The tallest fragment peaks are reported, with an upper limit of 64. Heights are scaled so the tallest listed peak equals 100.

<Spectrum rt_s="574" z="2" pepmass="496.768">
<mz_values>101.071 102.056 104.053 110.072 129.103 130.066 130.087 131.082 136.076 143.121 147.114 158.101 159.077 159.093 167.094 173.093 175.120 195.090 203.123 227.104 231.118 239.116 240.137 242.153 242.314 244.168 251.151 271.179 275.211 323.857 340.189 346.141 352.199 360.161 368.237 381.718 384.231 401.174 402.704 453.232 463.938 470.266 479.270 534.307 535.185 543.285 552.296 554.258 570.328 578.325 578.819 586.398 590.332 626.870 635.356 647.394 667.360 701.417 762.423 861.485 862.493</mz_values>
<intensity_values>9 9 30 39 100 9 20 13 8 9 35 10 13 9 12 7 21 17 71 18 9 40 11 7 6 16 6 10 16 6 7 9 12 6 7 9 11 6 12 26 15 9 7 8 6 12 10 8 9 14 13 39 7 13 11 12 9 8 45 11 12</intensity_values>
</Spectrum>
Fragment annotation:
y1-H2O	129.103
a2	203.123
y6	762.423
y1	147.114
M immonium	104.053
y1-NH3	130.087
y2	275.211
y5	647.394
y7 13C	862.493
y7	861.485
y6++	381.718
Q immonium	101.071
b2	231.118
b3	346.141
internal DMI	360.161
First choice: MVDMIQKK, 98%
Chemical formula: C42H77N11O12S2; Calculated mass: 991.5195 Da; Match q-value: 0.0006; Source protein: Pyrimidine-nucleoside phosphorylase (DEACI_1291, A0A8S0W2D9); Species: Acididesulfobacillus acetoxydans; Measured neutral mass: 991.521 Da; Order not fixed by the main ion series: M4-Q6

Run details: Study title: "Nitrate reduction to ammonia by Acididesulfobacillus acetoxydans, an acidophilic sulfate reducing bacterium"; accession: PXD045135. Species of origin: Acididesulfobacillus acetoxydans. The sample: strain: DSM 29876; material: cells; medium: anoxic basal medium with glycerol and yeast extract; time: mid-exponential phase; treatment: nitrate as electron acceptor (20 mM nitrate). Proteins were subjected to digestion with trypsin. Spectra were acquired by HCD fragmentation; the instrument was Orbitrap Exploris 480.